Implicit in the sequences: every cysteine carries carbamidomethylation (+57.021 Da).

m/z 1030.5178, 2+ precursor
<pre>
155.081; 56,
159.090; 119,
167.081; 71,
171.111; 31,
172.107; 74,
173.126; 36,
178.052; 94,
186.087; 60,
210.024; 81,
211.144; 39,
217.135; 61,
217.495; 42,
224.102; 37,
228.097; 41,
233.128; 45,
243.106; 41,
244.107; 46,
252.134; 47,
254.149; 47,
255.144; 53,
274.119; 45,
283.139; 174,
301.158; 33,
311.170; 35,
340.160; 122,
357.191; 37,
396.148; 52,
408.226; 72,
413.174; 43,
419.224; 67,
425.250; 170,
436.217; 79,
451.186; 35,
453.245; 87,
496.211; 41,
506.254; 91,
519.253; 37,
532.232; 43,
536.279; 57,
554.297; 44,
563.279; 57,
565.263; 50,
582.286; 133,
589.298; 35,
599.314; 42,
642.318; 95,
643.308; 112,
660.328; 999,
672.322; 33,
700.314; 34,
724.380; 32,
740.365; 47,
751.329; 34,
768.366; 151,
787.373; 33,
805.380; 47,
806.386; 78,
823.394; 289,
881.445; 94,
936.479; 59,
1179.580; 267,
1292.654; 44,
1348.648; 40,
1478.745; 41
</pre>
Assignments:
- 419.224: y4
- 506.254: y5
- 563.279: y6
- 660.328: y7
- 823.394: y8
- 936.479: y9
- 1179.580: y11
- 1292.654: y12
- 1478.745: y13
- 155.081: b2
- 283.139: b3
- 340.160: b4
- 453.245: b5
- 582.286: b6
- 768.366: b7
- 881.445: b8
- 642.318: y7-H2O
- 643.308: y7-NH3
- 805.380: y8-H2O
- 436.217: b5-NH3
- 565.263: b6-NH3
- 751.329: b7-NH3
- 255.144: a3
- 425.250: a5
- 171.111: int GL
- 186.087: int GQ
- 243.106: int GQG
- 244.107: int GW
- 357.191: int WIG
- 413.174: int PGSGN
- 159.090: imm(W)
Candidates:
- PGQGLEWIGWIYPGSGNTK [99%]
Calculated monoisotopic mass: 2059.0163 Da | Precursor error: +2.3 ppm | Share of listed intensity explained: 70% | Bonds covered: 13 of 18 | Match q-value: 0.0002 | Order taken from the database: P1-G2, G9-W10, G16-K19

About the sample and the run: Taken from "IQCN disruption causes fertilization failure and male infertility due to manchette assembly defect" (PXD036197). In terms of species, the sample is from Mus musculus. Proteolysis was carried out with trypsin. The mass spectrometer used for acquisition was Q Exactive HF. Multiply charged fragments may be listed at their singly charged m/z, since the data were charge-deconvoluted.